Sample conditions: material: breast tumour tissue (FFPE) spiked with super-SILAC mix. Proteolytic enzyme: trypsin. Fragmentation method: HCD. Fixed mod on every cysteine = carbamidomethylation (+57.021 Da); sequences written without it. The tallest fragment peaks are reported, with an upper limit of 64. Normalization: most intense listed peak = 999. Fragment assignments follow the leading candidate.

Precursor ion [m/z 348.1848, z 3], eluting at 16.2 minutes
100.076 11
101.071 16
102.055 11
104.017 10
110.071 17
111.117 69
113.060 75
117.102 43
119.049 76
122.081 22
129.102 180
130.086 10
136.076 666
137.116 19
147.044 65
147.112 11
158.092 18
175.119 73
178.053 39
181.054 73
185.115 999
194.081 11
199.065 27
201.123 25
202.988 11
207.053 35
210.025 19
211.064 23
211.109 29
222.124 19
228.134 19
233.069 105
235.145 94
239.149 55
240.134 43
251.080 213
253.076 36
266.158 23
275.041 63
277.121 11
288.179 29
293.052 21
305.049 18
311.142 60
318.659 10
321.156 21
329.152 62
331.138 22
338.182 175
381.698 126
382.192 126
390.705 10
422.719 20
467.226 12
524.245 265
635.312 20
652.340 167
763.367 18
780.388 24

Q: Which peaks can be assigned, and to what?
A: 101.07 immonium Q; 102.06 immonium E; 136.08 immonium Y; 158.09 y1-NH3; 175.12 y1; 235.15 a2; 321.16 y2-NH3; 338.18 y2; 381.70 y6-H2O(2+); 382.19 y6-NH3(2+); 390.71 y6(2+); 467.23 y3; 524.25 y4; 635.31 y5-NH3; 652.34 y5; 763.37 y6-NH3

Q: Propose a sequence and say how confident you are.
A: YVQKGEYR
Conf.: 0.99
Other contenders: nothing close

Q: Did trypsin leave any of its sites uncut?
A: The missed-cleavage count is 1, with no cut after K4.